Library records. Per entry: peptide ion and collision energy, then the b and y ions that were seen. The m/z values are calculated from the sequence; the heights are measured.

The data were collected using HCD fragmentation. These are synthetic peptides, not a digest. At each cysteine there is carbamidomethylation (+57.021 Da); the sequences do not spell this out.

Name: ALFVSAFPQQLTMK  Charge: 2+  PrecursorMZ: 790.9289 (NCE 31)
147.113=81 = y1
185.128=394 = b2
278.153=40 = y2
332.197=666 = b3
379.201=105 = y3
423.231=34 = y7^2
431.265=57 = b4
492.285=98 = y4
518.297=42 = b5
589.334=54 = b6
620.344=112 = y5
736.403=18 = b7
748.402=44 = y6
845.455=999 = y7
992.523=420 = y8
1063.560=221 = y9
1150.593=597 = y10
1249.661=143 = y11
1396.729=35 = y12

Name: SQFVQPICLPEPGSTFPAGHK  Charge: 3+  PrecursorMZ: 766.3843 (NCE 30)
147.113=54 = y1
216.098=999 = b2
284.172=22 = y2
341.193=50 = y3
363.166=695 = b3
462.235=257 = b4
499.756=659 = y10^2
509.283=359 = y5
590.293=190 = b5
612.804=176 = y12^2
656.352=92 = y6
669.346=94 = y13^2
687.346=21 = b6
749.361=99 = y14^2
757.399=101 = y7
800.430=71 = b7
805.903=18 = y15^2
844.431=86 = y8
854.430=549 = y16^2
901.453=101 = y9
918.459=77 = y17^2
960.461=100 = b8
967.993=40 = y18^2
998.505=880 = y10
1041.527=108 = y19^2
1073.545=89 = b9
1127.548=52 = y11
1224.601=798 = y12
1299.640=17 = b11
1337.685=76 = y13
1497.715=55 = y14

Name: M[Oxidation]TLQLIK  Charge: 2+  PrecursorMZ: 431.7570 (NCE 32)
147.113=955 = y1
249.090=226 = b2
260.197=467 = y2
307.715=119 = y5^2
362.174=110 = b3
373.281=455 = y3
490.233=113 = b4
501.340=578 = y4
603.317=39 = b5
614.424=999 = y5
715.471=241 = y6

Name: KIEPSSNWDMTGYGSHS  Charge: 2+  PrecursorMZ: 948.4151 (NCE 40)
242.186=158 = b2
243.109=999 = y2
330.141=208 = y3
371.229=283 = b3
387.162=378 = y4
550.226=192 = y5
607.247=316 = y6
708.295=212 = y7
839.335=136 = y8
954.362=135 = y9
1057.495=36 = b9
1140.442=39 = y10

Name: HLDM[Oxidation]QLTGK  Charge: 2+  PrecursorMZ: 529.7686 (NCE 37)
147.113=860 = y1
204.134=894 = y2
251.150=999 = b2
305.182=466 = y3
366.177=254 = b3
418.266=178 = y4
513.213=257 = b4
641.271=528 = b5
754.355=214 = b6
808.387=233 = y7
921.471=145 = y8

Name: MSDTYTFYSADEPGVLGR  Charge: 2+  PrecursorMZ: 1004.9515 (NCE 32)
175.119=102 = y1
219.080=90 = b2
232.140=108 = y2
334.107=104 = b3
345.224=180 = y3
435.154=167 = b4
501.314=38 = y5
598.367=871 = y6
727.410=567 = y7
842.437=222 = y8
913.474=298 = y9
1000.506=899 = y10
1163.569=999 = y11
1310.638=625 = y12
1411.685=677 = y13
1574.749=155 = y14

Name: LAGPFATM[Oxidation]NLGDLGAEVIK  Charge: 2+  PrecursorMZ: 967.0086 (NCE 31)
147.113=397 = y1
185.128=175 = b2
242.150=325 = b3
260.197=542 = y2
339.203=142 = b4
359.265=273 = y3
486.271=219 = b5
488.308=194 = y4
557.308=282 = b6
616.366=372 = y6
729.451=360 = y7
844.477=136 = y8
846.437=415 = y16^2
874.948=245 = y17^2
901.499=999 = y9
910.467=134 = y18^2
1014.583=151 = y10
1128.626=390 = y11
1204.567=152 = b12
1275.661=282 = y12
1447.746=245 = y14

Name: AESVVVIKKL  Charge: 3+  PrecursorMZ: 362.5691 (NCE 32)
132.102=74 = y1
201.087=401 = b2
251.192=22 = y4^2
260.197=999 = y2
288.119=72 = b3
300.726=79 = y5^2
350.260=213 = y6^2
388.292=782 = y3
399.794=34 = y7^2
443.310=35 = y8^2
486.256=19 = b5
501.376=548 = y4
600.444=558 = y5
699.513=476 = y6
798.581=28 = y7
885.613=17 = y8

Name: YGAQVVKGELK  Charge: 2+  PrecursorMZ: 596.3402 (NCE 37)
147.113=394 = y1
221.092=999 = b2
260.197=422 = y2
287.682=5 = y5^2
292.129=276 = b3
337.216=11 = y6^2
386.750=22 = y7^2
389.239=36 = y3
420.188=202 = b4
446.261=461 = y4
450.779=55 = y8^2
466.745=4 = b9^2
486.298=82 = y9^2
514.809=131 = y10^2
519.256=98 = b5
523.287=5 = b10^2
574.356=376 = y5
618.325=23 = b6
673.424=398 = y6
746.420=4 = b7
772.493=300 = y7
803.441=18 = b8
900.551=70 = y8
932.484=50 = b9
971.588=49 = y9
1028.610=97 = y10
1045.568=9 = b10

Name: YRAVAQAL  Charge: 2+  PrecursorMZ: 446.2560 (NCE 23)
132.102=702 = y1
203.139=743 = y2
245.642=2 = b4^2
281.161=47 = b5^2
320.172=26 = b2
331.198=216 = y3
345.190=472 = b6^2
380.709=363 = b7^2
391.209=20 = b3
402.235=33 = y4
490.277=192 = b4
561.314=297 = b5
572.340=3 = y6
689.373=999 = b6
728.441=4 = y7
760.410=690 = b7

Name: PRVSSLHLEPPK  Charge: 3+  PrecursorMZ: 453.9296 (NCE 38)
147.113=183 = y1
171.113=37 = y3^2
244.166=416 = y2
254.161=63 = b2
341.218=665 = y3
353.230=13 = b3
360.706=43 = y6^2
389.222=950 = b7^2
440.262=33 = b4
445.764=261 = b8^2
470.261=26 = y4
510.285=478 = b9^2
527.294=251 = b5
558.812=143 = b10^2
583.345=34 = y5
640.378=999 = b6
720.404=22 = y6
777.437=272 = b7
890.521=18 = b8
1019.563=53 = b9

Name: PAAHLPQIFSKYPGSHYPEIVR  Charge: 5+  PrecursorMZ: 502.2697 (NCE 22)
169.097=15 = b2
175.119=20 = y1
189.100=19 = b4^2
240.134=14 = b3
245.642=83 = b5^2
294.169=23 = b6^2
307.187=470 = y5^2
358.198=117 = b7^2
377.193=228 = b4
385.537=285 = y10^3
387.271=38 = y3
388.719=114 = y6^2
397.561=36 = b11^3
414.740=54 = b8^2
439.891=193 = y11^3
451.915=257 = b12^3
484.266=28 = b13^3
488.274=55 = b9^2
490.277=267 = b5
500.764=20 = y8^2
516.314=39 = y4
529.275=67 = y9^2
531.790=58 = b10^2
532.284=27 = b15^3
560.623=125 = y14^3
577.801=999 = y10^2
577.970=343 = b16^3
587.330=24 = b6
595.838=147 = b11^2
598.318=127 = y15^3
613.367=419 = y5
632.325=113 = b17^3
641.004=43 = y16^3
659.333=108 = y11^2
673.355=276 = y17^3
677.369=73 = b12^2
715.389=60 = b7
776.430=39 = y6
797.922=29 = b15^2
828.473=27 = b8
866.452=30 = b16^2
975.541=22 = b9
1062.573=20 = b10